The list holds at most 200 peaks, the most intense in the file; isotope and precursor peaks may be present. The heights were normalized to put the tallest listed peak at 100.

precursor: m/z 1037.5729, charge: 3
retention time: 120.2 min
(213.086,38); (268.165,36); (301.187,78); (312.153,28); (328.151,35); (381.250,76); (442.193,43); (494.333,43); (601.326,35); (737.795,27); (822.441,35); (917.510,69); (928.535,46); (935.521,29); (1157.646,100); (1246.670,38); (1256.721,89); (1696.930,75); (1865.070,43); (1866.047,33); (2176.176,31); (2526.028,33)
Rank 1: APDGTPGIIIPDVPAPTEIVTQTLIKGDGPK
Assignment confidence: 0.90
Modifications: none | Chemical formula: C140H232N34O45 | Precursor error: +1.9 ppm | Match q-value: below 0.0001
Peaks accounted for: 213.086: int(PD), 268.165: int(PGI), 301.187: y3, 312.153: int(PDV), 328.151: int(PTE), 381.250: int(PGII), 442.193: b5, 494.333: int(PGIII), 601.326: y6, 822.441: b9, 917.510: b10-H2O, 928.535: y9, 935.521: b10, 1157.646: y11, 1246.670: b13, 1256.721: y12, 1696.930: y16, 1865.070: y18, 2176.176: y21

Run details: Taxonomy: Microbacterium sp. Sample details: strain: Viu2A. The peptides result from digestion with trypsin. Spectra were acquired on Q Exactive HF.